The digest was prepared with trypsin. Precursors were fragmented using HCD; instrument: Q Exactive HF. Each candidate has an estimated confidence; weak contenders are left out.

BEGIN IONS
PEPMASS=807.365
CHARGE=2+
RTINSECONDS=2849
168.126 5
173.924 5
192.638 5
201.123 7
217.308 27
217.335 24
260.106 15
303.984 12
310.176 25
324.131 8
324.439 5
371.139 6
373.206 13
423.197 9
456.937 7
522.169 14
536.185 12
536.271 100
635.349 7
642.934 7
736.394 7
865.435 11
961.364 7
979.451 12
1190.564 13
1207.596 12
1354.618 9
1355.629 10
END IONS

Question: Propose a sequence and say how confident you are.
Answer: VC(cam)M(ox)DLNETVPEYK (near certain)

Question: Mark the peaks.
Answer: 201.123 (int(TV)); 260.106 (b2); 310.176 (y2); 522.169 (b4); 536.185 (int(C(cam)M(ox)DL)); 536.271 (y4); 635.349 (y5); 736.394 (y6); 865.435 (y7); 961.364 (b8-H2O); 1190.564 (y10-NH3); 1207.596 (y10); 1354.618 (y11); 1355.629 (y11 13C)

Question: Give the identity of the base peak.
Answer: The signal at m/z 536.271 is annotated y4: the last 4 residues (PEYK), charge 1+.

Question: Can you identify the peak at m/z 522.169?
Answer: At m/z 522.169 the ion is b4, which denotes the first 4 residues (VCMD), charge 1+.

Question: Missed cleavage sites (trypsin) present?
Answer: Zero.

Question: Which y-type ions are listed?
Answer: y2, y4, y5, y6, y7, y10 and y11.